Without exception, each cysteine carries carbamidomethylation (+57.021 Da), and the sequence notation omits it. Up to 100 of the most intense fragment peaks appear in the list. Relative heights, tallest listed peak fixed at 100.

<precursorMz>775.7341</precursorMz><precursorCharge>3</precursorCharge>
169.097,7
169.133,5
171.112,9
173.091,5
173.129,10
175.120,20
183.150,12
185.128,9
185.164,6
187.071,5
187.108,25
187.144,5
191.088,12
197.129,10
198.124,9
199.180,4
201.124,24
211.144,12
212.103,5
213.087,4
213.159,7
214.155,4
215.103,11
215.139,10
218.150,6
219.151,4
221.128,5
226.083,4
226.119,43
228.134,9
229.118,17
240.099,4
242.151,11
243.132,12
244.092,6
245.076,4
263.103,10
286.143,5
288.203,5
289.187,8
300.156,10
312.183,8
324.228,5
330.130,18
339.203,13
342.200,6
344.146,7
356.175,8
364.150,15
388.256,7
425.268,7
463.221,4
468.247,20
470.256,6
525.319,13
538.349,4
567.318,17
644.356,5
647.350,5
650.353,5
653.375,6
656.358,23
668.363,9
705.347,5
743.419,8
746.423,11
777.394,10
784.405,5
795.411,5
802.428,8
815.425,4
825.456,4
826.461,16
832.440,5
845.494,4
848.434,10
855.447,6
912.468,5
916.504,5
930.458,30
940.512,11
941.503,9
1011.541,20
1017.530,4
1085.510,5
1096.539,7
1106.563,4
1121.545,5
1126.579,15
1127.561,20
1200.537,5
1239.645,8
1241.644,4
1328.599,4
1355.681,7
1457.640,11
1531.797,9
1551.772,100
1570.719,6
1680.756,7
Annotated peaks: 218.150 -> y2 +AK, 289.187 -> y3 +A, 388.256 -> y4 +V, 525.319 -> y5 +H, 656.358 -> y6 +M, 826.461 -> y8 +GI, 940.512 -> y9 +N, 1011.541 -> y10 +A, 1126.579 -> y11 +D, 1239.645 -> y12 +I, 201.124 -> y2-17
Proposed peptide: GVPQIEVTFDIDANGIMHVAAK, 90%
PTMs: none | Calculated monoisotopic mass: 2324.1835 Da | Precursor mass error: -1.3 ppm | Cleavages seen: 10 of 21 | Protein: Chaperone protein DnaK (dnaK1, A0ABY3Z805) | Residues: 439-460 | Species: Streptomyces rimosus | Observed mass: 2324.180 Da | Order taken from the database: G1-D10, G15-I16, A21-K22

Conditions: The sample derives from Streptomyces rimosus subsp. rimosus. Conditions of this sample: material: cells. Digest: trypsin. Note that the instrument was Q Exactive HF. Peaks come from MaxQuant's processed lists, in which most multiply charged fragments are given as 1+.